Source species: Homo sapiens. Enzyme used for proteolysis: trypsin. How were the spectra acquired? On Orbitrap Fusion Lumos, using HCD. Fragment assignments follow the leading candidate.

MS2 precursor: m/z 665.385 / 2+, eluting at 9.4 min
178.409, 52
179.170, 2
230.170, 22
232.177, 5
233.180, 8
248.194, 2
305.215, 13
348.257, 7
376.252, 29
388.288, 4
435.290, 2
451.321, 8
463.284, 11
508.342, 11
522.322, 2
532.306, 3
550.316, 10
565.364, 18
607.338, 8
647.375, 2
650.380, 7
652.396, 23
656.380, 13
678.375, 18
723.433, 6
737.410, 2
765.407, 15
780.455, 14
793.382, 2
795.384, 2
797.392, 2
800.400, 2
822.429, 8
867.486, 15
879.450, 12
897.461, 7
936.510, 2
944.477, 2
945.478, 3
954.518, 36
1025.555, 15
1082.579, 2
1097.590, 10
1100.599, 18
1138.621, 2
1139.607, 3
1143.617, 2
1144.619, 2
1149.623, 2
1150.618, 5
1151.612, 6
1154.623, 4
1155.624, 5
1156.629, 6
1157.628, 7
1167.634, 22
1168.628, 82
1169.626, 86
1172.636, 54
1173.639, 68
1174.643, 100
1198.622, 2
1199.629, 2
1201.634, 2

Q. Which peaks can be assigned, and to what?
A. 451.321: y1 +K[TMTpro]; 508.342: y2 +G; 565.364: y3 +G; 652.396: y4 +S; 723.433: y5 +A; 780.455: y6 +G; 867.486: y7 +S; 954.518: y8 +S; 376.252: b1 +[TMTpro]-A; 463.284: b2 +S; 550.316: b3 +S; 607.338: b4 +G; 678.375: b5 +A; 765.407: b6 +S; 822.429: b7 +G; 879.450: b8 +G; 936.510: y8-H2O; 532.306: b3-H2O; 348.257: a1; 435.290: a2; 522.322: a3; 650.380: a5; 737.410: a6; 656.380: parent-H2O 2+; 305.215: whole tag

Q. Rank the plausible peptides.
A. [TMTpro]-ASSGASGGK[TMTpro] - 99%

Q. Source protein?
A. Apoptosis-inducing factor 1, mitochondrial (AIFM1, O95831), residues 55 to 63.